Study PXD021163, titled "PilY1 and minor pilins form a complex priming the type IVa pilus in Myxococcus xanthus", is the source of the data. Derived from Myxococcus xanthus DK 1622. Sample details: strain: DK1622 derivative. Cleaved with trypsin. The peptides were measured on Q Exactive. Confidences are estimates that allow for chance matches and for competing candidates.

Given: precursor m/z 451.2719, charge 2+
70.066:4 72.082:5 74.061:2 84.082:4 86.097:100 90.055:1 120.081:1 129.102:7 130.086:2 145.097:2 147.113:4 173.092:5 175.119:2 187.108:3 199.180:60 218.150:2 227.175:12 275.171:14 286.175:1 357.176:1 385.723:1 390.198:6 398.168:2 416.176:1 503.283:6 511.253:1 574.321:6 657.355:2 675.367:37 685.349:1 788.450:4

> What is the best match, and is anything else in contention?
LITALDGAK (99%)

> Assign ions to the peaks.
147.113 [y1] | 218.150 [y2] | 275.171 [y3] | 390.198 [y4] | 503.283 [y5] | 574.321 [y6] | 675.367 [y7] | 788.450 [y8] | 227.175 [b2] | 129.102 [y1-H2O] | 130.086 [y1-NH3] | 657.355 [y7-H2O] | 385.723 [y8-H2O 2+] | 199.180 [a2] | 145.097 [int(TA-CO)] | 173.092 [int(TA)] | 286.175 [int(ITA)] | 357.176 [int(ALDG)] | 74.061 [Imm-T] | 84.082 [Imm-K-NH3] | 86.097 [Imm-L/I]